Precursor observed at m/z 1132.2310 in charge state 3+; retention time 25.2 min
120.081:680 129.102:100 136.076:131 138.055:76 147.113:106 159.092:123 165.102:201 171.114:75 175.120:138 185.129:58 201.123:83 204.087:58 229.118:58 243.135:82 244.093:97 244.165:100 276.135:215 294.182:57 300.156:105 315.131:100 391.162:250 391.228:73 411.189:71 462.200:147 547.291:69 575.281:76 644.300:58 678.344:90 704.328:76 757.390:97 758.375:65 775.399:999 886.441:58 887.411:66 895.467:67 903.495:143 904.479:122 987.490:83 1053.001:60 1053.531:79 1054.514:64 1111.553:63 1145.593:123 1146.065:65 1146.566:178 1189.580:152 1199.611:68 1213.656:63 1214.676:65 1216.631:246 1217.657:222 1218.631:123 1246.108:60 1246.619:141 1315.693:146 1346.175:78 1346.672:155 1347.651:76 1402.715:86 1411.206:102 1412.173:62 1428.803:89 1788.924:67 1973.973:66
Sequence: FQDALESLLSWMADTEELVANQKPPSAEFK
Est. probability: 90%
Mods: none
Formula: C152H232N36O50S
Precursor error: +8.0 ppm
Share of listed intensity explained: 70%
Backbone bonds with an ion: 19 of 29
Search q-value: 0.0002
Neutral mass: 3393.671 Da
Ion assignments: 120.081 = imm F; 129.102 = y1-H2O; 147.113 = y1; 159.092 = imm W; 171.114 = internal VA; 185.129 = internal AL; 201.123 = internal SL; 243.135 = internal LE; 244.093 = internal QD; 276.135 = b2; 294.182 = y2; 300.156 = internal DAL; 315.131 = internal QDA; 391.162 = b3; 462.200 = b4; 547.291 = a5; 575.281 = b5; 678.344 = y6; 704.328 = b6; 757.390 = y7-H2O; 758.375 = y7-NH3; 775.399 = y7; 886.441 = b8-H2O; 887.411 = b8-NH3; 903.495 = y8; 987.490 = y18^2; 1053.001 = y19^2; 1145.593 = y10; 1146.065 = y20^2; 1189.580 = y21^2; 1199.611 = y11-NH3; 1216.631 = y11; 1246.108 = y22^2; 1246.619 = y22^2 13C; 1315.693 = y12; 1346.175 = y24^2; 1346.672 = y24^2 13C; 1428.803 = y13; 1973.973 = y18

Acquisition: Sample conditions: strain: H9c2. The proteins had been digested by trypsin. Dissociation method: HCD.